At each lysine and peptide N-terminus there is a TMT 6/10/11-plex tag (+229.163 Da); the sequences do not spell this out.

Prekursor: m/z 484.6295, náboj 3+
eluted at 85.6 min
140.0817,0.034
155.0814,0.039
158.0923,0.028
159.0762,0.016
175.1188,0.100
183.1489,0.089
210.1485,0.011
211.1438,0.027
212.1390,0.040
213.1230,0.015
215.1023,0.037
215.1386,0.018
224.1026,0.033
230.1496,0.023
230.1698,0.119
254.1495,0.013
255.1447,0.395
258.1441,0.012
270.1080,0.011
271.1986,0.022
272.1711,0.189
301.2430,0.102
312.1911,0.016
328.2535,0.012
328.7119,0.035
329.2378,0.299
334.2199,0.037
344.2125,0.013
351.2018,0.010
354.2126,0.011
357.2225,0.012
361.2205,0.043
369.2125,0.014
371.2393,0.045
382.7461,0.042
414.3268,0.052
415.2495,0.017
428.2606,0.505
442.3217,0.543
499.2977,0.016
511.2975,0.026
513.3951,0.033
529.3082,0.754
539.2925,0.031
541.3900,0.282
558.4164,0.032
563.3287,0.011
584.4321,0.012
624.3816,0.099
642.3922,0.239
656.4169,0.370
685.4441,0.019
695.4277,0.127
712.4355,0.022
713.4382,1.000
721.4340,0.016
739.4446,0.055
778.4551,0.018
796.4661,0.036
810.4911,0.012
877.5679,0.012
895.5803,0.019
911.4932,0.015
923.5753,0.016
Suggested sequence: VLVDGPLTGVPR
Reliability: very strong, 99%
Elemental formula: C63[13C]4H115N16[15N]O18; Matched intensity: 92%; Bonds covered: 11 of 11; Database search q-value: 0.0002; Precursor neutral mass: 1450.867 Da
Peak assignments: 175.1188 y1, 272.1711 y2, 371.2393 y3, 428.2606 y4, 529.3082 y5, 642.3922 y6, 739.4446 y7, 796.4661 y8, 911.4932 y9, 329.2378 b1, 442.3217 b2, 541.3900 b3, 656.4169 b4, 713.4382 b5, 810.4911 b6, 923.5753 b7, 158.0923 y1-NH3, 255.1447 y2-NH3, 354.2126 y3-NH3, 511.2975 y5-H2O, 624.3816 y6-H2O, 721.4340 y7-H2O, 361.2205 y7-H2O^2, 778.4551 y8-H2O, 695.4277 b5-H2O, 301.2430 a1, 414.3268 a2, 513.3951 a3, 685.4441 a5, 895.5803 a7, 155.0814 internal GP, 159.0762 internal TG, 183.1489 internal PL-CO, 211.1438 internal PL, 215.1023 internal VD, 215.1386 internal LT, 254.1495 internal GVP, 258.1441 internal TGV, 270.1080 internal DGP, 312.1911 internal PLT, 369.2125 internal GPLT, 230.1698 cleaved tag

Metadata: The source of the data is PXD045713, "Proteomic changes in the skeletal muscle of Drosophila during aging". The sample was obtained from Drosophila melanogaster. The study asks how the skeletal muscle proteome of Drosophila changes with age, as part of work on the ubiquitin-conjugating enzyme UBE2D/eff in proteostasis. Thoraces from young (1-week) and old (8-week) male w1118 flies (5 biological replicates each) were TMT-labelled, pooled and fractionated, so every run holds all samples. Conditions of this sample: run type: fraction series; strain: w1118; material: thorax (skeletal muscle), male; mixed conditions: age 1 week and 8 weeks; fraction: 2. The proteins were cleaved with trypsin. Setup: Orbitrap Fusion, HCD.